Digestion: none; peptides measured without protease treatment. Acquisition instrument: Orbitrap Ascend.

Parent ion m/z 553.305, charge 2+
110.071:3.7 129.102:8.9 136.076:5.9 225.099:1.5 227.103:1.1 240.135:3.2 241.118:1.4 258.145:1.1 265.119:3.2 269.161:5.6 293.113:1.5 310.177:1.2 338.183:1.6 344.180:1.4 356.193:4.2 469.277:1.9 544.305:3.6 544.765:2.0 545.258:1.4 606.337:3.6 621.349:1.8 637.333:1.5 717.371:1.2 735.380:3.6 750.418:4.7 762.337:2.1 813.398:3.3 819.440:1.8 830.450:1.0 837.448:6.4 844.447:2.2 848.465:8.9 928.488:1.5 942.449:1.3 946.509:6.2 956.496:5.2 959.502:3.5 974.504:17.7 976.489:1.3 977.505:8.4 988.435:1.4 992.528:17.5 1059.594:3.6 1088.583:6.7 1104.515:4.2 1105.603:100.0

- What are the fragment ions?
  m/z 269.161: y2 +HI
m/z 356.193: y3 +S
m/z 469.277: y4 +L
m/z 606.337: y5 +H
m/z 735.380: y6 +E
m/z 848.465: y7 +L
m/z 977.505: y8 +E
m/z 258.145: b2 +KE
m/z 637.333: b5 +LEH
m/z 750.418: b6 +L
m/z 837.448: b7 +S
m/z 974.504: b8 +H
m/z 338.183: y3-H2O
m/z 717.371: y6-H2O
m/z 830.450: y7-H2O
m/z 959.502: y8-H2O
m/z 240.135: b2-H2O
m/z 241.118: b2-NH3
m/z 819.440: b7-H2O
m/z 956.496: b8-H2O
m/z 946.509: a8
m/z 1105.603: prec
m/z 110.071: imm(H)

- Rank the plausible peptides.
  KELEHLSHI - 99%
Likely co-fragmented peptide: YEDKPEPEV, charge 2, m/z 553.26; its peaks: b2 293.113, y3 344.180, b6 762.337, y7 813.398, y8 942.449